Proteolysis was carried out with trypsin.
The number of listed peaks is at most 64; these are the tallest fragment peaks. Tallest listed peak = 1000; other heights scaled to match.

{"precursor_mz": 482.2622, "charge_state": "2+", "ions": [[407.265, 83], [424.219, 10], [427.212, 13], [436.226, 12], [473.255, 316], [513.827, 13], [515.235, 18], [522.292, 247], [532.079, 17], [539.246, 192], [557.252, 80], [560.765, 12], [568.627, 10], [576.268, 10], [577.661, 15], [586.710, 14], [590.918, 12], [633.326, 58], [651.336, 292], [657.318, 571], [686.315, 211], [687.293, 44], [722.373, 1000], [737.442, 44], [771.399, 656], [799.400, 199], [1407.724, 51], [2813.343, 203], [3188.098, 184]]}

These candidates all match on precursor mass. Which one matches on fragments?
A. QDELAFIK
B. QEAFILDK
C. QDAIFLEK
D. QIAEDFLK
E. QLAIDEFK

D (QIAEDFLK).

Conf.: 99%
Marked peaks: y_3+ = 407.265 | b_4-H2O+ = 424.219 | p-H2O++ = 473.255 | y_4+ = 522.292 | b_5-H2O+ = 539.246 | b_5+ = 557.252 | y_5-H2O+ = 633.326 | y_5+ = 651.336 | b_6-H2O+ = 686.315 | b_6-NH3+ = 687.293 | y_6+ = 722.373 | b_7-H2O+ = 799.400